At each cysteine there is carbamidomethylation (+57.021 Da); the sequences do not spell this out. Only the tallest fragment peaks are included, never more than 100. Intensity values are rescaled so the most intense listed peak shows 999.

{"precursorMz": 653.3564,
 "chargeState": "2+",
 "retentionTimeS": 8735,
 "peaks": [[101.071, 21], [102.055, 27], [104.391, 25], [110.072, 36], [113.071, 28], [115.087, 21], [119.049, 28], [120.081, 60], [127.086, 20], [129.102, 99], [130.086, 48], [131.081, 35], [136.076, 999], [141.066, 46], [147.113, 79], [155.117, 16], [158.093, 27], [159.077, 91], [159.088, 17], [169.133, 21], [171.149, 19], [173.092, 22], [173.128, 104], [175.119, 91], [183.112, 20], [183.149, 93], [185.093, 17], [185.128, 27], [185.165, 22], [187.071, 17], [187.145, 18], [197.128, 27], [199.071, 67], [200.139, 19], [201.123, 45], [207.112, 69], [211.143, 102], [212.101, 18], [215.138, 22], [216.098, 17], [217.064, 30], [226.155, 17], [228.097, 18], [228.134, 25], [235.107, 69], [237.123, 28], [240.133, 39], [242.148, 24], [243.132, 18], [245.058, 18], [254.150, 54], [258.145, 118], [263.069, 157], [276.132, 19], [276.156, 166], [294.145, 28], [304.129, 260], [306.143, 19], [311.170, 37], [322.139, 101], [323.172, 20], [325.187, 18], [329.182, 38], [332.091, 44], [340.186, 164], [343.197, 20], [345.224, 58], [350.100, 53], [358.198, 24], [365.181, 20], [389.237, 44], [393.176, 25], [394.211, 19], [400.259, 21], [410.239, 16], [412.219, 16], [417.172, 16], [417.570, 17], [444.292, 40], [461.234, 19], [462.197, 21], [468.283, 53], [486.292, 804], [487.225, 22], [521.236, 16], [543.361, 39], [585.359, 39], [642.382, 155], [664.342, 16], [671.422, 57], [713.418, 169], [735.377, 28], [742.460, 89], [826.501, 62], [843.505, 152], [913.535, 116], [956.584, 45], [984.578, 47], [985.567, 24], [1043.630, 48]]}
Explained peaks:
102.06 → immonium E
129.10 → y1-18
130.09 → y1-17
131.08 → a2
136.08 → immonium Y
141.07 → b2-18
147.11 → y1
159.08 → b2
169.13 → internal-VP-28
173.13 → internal-SL-28
183.11 → internal-SL-18
183.15 → internal-PL-28
185.13 → internal-LA
197.13 → internal-VP
201.12 → internal-SL
207.11 → internal-YA-28
211.14 → internal-PL
215.14 → internal-LE-28
228.13 → internal-AGV
235.11 → internal-YA
242.15 → internal-LAG
243.13 → internal-LE
254.15 → internal-GVP
258.15 → y2-18
276.16 → y2
294.15 → a3
304.13 → b3-18
322.14 → b3
325.19 → internal-AGVP
329.18 → internal-SLAG
340.19 → internal-PLE
343.20 → internal-ASLA
365.18 → a4
389.24 → y3
393.18 → b4
462.20 → b5-18
468.28 → y4-18
486.29 → y4
585.36 → y5
642.38 → y6
713.42 → y7
826.50 → y8
913.54 → y9
984.58 → y10
Top candidate: GTYASLAGVPLEK
Chance of being right: 99%
PTMs: none | Chemical formula: C59H96N14O19 | Calculated monoisotopic mass: 1304.6976 Da | Intensity explained: 71% | Cleavages seen: 11 of 12 | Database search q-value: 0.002 | Source protein: Receptor family ligand-binding protein (L490_1822, A0ABR4RCL6) | Location: 302-314 | Measured neutral mass: 1304.698 Da | Order not shown by the fragments: G1-T2

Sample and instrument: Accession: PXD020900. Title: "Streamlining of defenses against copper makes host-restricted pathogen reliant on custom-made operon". Organism of origin: Bordetella bronchiseptica. The sample: material: cells; medium: Stainer-Scholte medium. Proteins were subjected to digestion with trypsin. Which instrument? Q Exactive.